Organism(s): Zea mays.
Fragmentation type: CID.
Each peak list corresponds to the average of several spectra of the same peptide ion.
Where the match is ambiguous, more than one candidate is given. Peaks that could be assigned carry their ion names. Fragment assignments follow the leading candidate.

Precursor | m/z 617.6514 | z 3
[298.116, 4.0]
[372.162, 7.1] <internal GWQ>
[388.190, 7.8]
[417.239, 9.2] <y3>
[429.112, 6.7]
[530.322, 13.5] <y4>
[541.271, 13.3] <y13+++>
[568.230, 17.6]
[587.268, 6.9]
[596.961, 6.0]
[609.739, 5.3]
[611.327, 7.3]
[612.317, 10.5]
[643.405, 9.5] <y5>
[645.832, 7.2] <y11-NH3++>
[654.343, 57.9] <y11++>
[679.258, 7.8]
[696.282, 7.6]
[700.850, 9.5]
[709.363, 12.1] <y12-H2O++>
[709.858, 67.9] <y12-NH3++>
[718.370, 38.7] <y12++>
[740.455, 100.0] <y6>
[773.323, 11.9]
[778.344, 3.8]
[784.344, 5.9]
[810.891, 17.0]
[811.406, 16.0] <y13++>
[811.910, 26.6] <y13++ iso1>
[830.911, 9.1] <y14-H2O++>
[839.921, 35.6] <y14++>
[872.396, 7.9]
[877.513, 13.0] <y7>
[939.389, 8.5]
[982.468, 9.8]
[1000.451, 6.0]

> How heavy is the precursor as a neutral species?
The neutral mass is 1849.932 Da, from (m/z − 1.00728) × 3.

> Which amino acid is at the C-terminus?
Arginine, symbol R.

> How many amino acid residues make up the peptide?
The peptide has 16 residues.

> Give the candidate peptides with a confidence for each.
1. TAGWQSN(+0.98)DLHPLIIER (prob. 95%)